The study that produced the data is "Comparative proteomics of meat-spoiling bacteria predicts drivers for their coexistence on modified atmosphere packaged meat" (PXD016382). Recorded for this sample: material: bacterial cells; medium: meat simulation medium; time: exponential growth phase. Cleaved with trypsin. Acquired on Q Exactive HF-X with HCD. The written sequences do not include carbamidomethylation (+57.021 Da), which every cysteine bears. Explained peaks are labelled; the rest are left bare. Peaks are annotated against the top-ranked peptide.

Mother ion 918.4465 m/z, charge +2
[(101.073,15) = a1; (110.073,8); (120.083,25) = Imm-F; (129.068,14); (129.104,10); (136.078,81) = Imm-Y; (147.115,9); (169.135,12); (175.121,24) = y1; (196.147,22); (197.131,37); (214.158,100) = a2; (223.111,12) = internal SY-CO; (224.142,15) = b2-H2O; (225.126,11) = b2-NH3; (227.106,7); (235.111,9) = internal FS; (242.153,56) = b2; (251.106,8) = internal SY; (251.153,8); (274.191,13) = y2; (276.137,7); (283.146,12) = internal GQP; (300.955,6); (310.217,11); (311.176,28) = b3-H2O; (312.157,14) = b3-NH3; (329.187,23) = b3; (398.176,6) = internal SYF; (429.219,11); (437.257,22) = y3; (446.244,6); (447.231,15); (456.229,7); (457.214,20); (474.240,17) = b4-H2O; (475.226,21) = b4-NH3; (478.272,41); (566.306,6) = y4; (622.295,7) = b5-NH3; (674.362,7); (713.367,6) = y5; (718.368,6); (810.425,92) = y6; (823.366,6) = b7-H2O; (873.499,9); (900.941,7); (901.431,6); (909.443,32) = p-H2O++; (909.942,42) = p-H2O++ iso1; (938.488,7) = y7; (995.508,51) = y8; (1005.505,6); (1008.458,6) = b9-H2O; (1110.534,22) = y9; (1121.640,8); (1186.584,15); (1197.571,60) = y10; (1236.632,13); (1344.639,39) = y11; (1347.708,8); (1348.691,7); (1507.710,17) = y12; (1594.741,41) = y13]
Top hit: QISYFSDGQPFEYVR
Estimated confidence: almost certain
Alternative assignments: n/a
Mods: none; Calculated mass: 1834.8526 Da; Share of listed intensity explained: 73%; Bond coverage: 13 of 14; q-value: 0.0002; Organism: Carnobacterium maltaromaticum; Measured neutral mass: 1834.878 Da; Order not shown by the fragments: Q1-I2